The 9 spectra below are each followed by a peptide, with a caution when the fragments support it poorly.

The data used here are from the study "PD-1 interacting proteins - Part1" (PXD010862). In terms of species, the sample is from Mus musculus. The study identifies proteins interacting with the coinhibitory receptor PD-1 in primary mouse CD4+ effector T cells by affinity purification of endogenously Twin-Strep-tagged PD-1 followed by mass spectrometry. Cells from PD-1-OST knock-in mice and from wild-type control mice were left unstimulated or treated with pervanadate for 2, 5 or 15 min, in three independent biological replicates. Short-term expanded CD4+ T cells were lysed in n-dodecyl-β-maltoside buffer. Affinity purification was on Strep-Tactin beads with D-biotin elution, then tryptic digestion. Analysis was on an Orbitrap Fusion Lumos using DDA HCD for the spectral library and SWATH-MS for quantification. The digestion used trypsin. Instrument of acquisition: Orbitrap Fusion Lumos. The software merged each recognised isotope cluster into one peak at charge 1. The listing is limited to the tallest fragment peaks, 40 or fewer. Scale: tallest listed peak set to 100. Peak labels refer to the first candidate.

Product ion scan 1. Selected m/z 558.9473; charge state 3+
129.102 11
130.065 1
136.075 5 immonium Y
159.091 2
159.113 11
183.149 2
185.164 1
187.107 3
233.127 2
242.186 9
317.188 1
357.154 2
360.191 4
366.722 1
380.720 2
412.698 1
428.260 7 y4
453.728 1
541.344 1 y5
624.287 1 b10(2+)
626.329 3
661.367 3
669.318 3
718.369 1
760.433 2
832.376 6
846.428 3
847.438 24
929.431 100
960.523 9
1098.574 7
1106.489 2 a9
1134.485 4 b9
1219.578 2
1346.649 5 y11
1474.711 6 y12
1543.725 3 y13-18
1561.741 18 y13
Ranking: {"LSQYQEPIHLPGVR and a calcium ion in place of two protons (+37.947 Da), position not fixed by the fragments": "low"}

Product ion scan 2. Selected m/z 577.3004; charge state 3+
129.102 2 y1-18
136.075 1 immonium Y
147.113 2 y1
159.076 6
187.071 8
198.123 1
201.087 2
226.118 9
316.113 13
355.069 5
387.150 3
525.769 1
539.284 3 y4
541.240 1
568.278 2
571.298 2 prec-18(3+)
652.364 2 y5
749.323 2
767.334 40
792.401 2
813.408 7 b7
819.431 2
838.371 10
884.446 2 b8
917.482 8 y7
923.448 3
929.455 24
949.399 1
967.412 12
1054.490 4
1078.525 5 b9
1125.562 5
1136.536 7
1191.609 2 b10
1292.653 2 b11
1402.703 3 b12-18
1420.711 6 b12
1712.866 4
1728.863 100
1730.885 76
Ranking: {"RLLEGEDAH[Carbamidomethyl]LTQYK": "low"}

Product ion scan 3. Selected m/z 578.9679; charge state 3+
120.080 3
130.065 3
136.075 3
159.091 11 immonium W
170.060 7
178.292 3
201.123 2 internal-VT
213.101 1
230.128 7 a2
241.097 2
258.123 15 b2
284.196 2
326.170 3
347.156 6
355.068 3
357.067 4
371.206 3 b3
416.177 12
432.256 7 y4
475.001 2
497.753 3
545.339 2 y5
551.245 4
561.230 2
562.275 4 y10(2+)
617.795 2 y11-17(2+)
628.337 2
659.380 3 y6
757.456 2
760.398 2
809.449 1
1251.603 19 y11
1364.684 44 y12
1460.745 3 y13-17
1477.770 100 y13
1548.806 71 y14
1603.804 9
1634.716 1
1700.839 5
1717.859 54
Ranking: {"WALLQEQGQNLGVTR with a sodium ion in place of a proton (+21.982 Da) (unlocalised)": "fairly high"}

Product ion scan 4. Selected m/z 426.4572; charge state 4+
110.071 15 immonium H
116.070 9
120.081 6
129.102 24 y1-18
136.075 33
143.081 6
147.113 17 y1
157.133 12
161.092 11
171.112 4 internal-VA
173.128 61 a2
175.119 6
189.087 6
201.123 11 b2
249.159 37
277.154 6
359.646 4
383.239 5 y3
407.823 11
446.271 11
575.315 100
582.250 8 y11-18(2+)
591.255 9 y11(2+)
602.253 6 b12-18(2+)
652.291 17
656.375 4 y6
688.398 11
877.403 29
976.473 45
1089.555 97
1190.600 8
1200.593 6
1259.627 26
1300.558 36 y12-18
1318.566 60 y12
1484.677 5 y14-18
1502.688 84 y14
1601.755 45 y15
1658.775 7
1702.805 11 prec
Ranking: {"TVAIHSDVDASSVHVK + a calcium ion in place of two protons (+37.947 Da) (site open)": "low"}

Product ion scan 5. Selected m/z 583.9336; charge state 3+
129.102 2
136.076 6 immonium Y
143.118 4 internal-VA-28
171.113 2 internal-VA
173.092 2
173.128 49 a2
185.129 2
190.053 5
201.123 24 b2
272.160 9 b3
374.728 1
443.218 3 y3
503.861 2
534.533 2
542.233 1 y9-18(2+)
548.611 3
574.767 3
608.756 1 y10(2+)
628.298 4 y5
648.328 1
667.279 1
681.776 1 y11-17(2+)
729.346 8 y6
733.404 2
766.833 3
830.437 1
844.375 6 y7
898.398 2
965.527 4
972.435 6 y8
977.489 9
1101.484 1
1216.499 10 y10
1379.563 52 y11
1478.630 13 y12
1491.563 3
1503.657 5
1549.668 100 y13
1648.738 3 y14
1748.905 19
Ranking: {"TVAVYS[Formyl]EQDTGQMHR": "fairly high"}
Chemical formula: C72H112N22O27S

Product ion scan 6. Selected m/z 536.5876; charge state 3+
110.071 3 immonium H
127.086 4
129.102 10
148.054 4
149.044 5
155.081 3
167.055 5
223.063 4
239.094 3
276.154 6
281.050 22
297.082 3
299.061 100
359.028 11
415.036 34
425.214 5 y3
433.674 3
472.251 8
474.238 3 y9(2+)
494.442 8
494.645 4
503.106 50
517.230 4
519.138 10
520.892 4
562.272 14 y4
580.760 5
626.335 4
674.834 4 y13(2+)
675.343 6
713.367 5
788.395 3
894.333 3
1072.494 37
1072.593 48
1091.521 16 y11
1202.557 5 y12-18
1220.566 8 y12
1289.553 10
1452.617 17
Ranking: {"EEKEGSGGGTLHSYR isolated at M+1": "fairly high"}
Chemical formula: C66H103N21O26

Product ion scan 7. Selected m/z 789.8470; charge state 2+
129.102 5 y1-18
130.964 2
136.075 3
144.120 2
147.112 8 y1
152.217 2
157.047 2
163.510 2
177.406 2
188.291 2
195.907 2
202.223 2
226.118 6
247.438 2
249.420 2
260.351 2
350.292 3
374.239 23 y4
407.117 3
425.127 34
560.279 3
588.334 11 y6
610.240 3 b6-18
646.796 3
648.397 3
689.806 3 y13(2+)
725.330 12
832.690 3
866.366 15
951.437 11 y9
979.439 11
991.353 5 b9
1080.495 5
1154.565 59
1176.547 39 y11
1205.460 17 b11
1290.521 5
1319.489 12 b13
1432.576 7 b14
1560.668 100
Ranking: {"EASDPQPEDVDGGLK with a sodium ion in place of a proton (+21.982 Da) (unlocalised)": "fairly high"}

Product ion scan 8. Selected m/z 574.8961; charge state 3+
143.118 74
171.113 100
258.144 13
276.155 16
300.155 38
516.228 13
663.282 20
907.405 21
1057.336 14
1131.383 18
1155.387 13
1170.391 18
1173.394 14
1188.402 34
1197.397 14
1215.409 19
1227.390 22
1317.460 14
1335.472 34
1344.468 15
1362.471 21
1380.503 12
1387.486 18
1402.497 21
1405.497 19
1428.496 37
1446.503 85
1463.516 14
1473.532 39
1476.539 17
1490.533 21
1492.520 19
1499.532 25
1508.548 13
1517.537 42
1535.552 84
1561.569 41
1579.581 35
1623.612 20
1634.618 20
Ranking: unknown

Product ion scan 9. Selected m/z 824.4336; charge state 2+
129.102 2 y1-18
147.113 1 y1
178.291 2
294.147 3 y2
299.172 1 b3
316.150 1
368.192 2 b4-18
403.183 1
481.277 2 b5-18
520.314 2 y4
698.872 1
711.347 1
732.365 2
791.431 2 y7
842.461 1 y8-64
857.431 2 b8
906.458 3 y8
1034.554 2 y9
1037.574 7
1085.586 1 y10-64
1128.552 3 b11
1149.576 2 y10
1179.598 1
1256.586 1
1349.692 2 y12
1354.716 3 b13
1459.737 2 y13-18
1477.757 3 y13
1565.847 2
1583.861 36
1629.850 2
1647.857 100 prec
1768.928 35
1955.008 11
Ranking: {"AVQSLDKN[Deamidated]GVDLLM[Oxidation]K": "fairly high"}
Chemical formula: C70H122N18O25S